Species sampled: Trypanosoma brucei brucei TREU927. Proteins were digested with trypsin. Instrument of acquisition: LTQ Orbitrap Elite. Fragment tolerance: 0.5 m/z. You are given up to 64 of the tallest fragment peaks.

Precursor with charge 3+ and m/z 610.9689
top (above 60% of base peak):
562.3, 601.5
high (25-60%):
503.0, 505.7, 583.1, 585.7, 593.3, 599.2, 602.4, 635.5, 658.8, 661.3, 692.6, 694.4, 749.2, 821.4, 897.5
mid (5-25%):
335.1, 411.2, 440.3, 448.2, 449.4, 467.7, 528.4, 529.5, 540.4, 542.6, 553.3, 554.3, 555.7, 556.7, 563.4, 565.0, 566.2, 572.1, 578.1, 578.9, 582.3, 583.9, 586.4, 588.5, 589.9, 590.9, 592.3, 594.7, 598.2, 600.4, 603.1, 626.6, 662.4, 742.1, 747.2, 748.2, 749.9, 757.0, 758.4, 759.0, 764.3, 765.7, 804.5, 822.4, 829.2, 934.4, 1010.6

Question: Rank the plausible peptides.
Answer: {"IRPNADTEIC(cam)VNLC(cam)R": 0.99}

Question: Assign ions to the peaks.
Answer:
335.1	y2
448.2	y3
449.4	b8++
505.7	b9++
562.3	y4
563.4	y4 iso1
583.1	y9++
585.7	b10++
635.5	b11++
661.3	y5
662.4	y5 iso1
692.6	b12++
749.2	b13++
821.4	y6
822.4	y6 iso1
829.2	b14++
897.5	b8
934.4	y7
1010.6	b9

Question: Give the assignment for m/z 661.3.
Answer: m/z 661.3 represents y5, namely the last 5 residues (VNLCR), charge 1+.